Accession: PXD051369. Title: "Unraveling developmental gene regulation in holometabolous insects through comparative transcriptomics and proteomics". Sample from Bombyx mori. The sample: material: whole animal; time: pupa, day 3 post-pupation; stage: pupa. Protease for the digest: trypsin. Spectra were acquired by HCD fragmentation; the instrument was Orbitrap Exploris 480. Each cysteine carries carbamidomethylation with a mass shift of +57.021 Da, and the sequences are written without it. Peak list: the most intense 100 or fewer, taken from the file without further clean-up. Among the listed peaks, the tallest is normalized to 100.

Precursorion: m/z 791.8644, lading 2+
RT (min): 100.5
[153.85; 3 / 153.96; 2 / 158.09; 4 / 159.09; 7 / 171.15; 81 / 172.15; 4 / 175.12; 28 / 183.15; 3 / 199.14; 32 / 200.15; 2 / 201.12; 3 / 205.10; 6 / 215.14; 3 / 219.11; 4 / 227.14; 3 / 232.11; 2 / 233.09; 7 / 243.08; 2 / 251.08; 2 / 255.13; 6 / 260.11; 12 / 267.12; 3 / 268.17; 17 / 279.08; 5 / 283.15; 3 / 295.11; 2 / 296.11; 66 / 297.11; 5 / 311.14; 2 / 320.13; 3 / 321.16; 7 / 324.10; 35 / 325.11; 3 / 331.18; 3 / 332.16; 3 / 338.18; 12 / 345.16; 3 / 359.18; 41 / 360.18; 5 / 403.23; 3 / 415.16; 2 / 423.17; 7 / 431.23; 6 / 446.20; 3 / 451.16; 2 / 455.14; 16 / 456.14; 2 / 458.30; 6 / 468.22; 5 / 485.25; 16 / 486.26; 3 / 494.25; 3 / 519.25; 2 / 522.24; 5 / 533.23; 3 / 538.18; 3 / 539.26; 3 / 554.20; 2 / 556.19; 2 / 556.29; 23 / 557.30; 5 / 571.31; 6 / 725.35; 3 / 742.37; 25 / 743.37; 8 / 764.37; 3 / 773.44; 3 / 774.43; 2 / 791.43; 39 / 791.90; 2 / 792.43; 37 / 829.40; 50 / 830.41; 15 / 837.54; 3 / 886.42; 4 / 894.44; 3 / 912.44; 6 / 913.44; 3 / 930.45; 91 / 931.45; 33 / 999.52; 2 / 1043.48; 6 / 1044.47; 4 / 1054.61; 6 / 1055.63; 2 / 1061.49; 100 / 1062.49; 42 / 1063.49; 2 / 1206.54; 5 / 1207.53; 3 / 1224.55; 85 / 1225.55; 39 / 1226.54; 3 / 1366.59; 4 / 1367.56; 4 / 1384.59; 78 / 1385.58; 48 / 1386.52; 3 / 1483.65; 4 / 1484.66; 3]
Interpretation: VVCYMTSWAFYR
Confidence: 99%
Lower-ranked matches: none found
PTMs: only the fixed ones
Chemical formula: C74H103N17O18S2
Bond coverage: 11 of 11
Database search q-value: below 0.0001
Protein: Chitinase-related protein 1 (BmChiR1, Q9BLI6)
Position in protein: 639-650
Taxon: Bombyx mori
Neutral mass: 1581.714 Da
Residues whose order the peaks leave open: none
Peaks accounted for: y8 = 1061.49 | y7 = 930.45 | y9 = 1224.55 | a2 = 171.15 | y10 = 1384.59 | internal CY-CO = 296.11 | y6 = 829.40 | y10 iso1 = 1385.58 | y8 iso1 = 1062.49 | b3 = 359.18 | y9 iso1 = 1225.55 | internal CY = 324.10 | y7 iso1 = 931.45 | b2 = 199.14 | y1 = 175.12 | y5 = 742.37 | y4 = 556.29 | internal CYM = 455.14 | y3 = 485.25 | y6 iso1 = 830.41 | internal VC = 260.11 | y2 = 338.18 | y5 iso1 = 743.37 | internal VCY = 423.17 | y2-NH3 = 321.16 | immonium W = 159.09 | y8-H2O = 1043.48 | y7-H2O = 912.44 | internal CY-CO iso1 = 297.11 | b4 = 522.24 | y3-NH3 = 468.22 | b3 iso1 = 360.18 | y4 iso1 = 557.30 | y9-H2O = 1206.54 | y10-NH3 = 1367.56 | a2 iso1 = 172.15 | y11 = 1483.65 | y1-NH3 = 158.09 | y8-NH3 = 1044.47 | internal AF = 219.11 | a3 = 331.18 | internal MTS = 320.13 | y9-NH3 = 1207.53 | a4 = 494.25 | internal YM-CO = 267.12 | internal CY iso1 = 325.11 | internal SWA = 345.16 | y3 iso1 = 486.26 | y4-NH3 = 539.26 | internal FY-CO = 283.15 | internal TSWA = 446.20 | y5-NH3 = 725.35 | y11 iso1 = 1484.66 | y8 iso2 = 1063.49 | internal VC-CO = 232.11 | internal YM = 295.11 | b2 iso1 = 200.15 | internal CYMT = 556.19 | internal CYM iso1 = 456.14 | internal FY = 311.14